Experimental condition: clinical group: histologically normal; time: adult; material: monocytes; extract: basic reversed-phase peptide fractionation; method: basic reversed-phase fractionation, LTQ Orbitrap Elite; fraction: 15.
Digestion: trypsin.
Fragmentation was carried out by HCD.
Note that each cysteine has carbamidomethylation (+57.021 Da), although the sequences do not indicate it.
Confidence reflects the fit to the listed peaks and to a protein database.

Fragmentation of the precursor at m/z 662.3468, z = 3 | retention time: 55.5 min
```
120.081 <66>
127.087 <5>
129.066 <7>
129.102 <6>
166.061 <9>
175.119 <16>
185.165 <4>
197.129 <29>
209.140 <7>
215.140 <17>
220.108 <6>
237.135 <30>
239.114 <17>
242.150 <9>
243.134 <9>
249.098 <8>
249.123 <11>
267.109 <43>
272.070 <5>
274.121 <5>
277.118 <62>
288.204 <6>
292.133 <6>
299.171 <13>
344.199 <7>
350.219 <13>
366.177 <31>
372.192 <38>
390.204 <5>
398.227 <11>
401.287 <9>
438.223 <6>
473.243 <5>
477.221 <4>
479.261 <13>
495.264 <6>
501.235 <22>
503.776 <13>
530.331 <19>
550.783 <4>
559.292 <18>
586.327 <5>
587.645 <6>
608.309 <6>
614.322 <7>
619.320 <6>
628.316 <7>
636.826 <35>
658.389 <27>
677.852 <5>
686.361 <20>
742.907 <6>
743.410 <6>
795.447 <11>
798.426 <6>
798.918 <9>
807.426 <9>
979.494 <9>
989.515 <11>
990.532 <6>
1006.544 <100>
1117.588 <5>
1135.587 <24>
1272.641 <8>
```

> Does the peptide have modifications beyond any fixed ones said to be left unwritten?
Yes, this peptide has cyclisation to pyroglutamate on the N-terminus.

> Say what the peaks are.
175.119 [y1], 288.204 [y2], 401.287 [y3], 530.331 [y4], 658.389 [y5], 795.447 [y6], 398.227 [y6^2], 1006.544 [y8], 503.776 [y8^2], 1135.587 [y9], 1272.641 [y10], 636.826 [y10^2], 686.361 [y11^2], 742.907 [y12^2], 807.426 [y13^2], 587.645 [y14^3], 372.192 [b3], 501.235 [b4], 614.322 [b5], 979.494 [b8], 989.515 [y8-NH3], 495.264 [y8-NH3^2], 559.292 [y9-H2O^2], 628.316 [y10-NH3^2], 677.852 [y11-NH3^2], 798.426 [y13-H2O^2], 798.918 [y13-NH3^2], 197.129 [a2], 344.199 [a3], 473.243 [a4], 586.327 [a5], 209.140 [int VH-CO], 215.140 [int EI-CO], 237.135 [int VH], 239.114 [int HE-CO], 243.134 [int EI], 249.098 [int HE-H2O], 249.123 [int FE-CO], 267.109 [int HE], 277.118 [int FE], 350.219 [int IVH], 366.177 [int VHE], 390.204 [int IFE], 477.221 [int PNHQ], 479.261 [int EIVH], 120.081 [immonium F], 743.410 [y12^2 M+1]

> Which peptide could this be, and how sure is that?
#1 (-17.03)-QIFEIVHEPNHQEILR | 99%